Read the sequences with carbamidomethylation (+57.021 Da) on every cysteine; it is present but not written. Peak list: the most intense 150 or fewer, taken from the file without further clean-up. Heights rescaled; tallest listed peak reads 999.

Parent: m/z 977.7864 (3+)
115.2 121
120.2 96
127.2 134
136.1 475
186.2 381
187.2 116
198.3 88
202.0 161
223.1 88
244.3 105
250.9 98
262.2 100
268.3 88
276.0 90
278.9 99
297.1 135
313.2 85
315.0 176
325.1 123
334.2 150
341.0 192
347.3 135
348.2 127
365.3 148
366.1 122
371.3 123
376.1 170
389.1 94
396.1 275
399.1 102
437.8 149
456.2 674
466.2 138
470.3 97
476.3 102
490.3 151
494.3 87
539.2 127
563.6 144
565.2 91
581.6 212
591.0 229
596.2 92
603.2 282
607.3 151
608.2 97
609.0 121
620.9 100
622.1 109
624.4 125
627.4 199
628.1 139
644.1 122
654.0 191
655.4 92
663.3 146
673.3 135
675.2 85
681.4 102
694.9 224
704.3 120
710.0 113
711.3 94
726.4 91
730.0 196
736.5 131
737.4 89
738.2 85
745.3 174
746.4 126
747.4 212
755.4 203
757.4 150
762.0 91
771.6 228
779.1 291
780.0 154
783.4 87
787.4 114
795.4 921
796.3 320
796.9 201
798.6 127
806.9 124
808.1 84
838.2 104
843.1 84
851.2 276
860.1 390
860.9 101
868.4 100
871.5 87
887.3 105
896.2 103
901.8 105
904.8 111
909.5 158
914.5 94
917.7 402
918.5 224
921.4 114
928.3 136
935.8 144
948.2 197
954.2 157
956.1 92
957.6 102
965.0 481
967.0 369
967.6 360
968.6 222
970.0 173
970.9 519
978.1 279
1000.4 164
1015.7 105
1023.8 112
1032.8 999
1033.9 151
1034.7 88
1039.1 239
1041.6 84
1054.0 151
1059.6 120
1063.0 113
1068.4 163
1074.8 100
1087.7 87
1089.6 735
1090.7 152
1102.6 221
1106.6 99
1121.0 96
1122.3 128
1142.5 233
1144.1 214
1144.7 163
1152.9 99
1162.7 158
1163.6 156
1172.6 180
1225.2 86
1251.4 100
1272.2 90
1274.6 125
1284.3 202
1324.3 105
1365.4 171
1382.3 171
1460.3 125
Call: (carb)-ASYDQFLMVDEPEGGRADEGLQSVFK
Certainty: very weak, 35%
Measured neutral mass: 2930.337 Da
Ions assigned: 795.4 y15(2+), 860.1 y16(2+), 917.7 y17(2+), 967.0 y18(2+), 1032.8 y19(2+), 1284.3 y23(2+), 202.0 b2, 755.4 b6, 868.4 b7, 1162.7 y21(2+) or b21(2+), 120.2 imm F, 136.1 imm Y

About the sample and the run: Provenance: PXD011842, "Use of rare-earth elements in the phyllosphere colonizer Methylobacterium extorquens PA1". The sample analysed here came from Methylorubrum extorquens PA1. Experimental condition: strain: PA1; material: bacterial cells. Proteins were digested with trypsin. Setup: Orbitrap Fusion, HCD. MS2 resolution: low (0.5 m/z tolerance).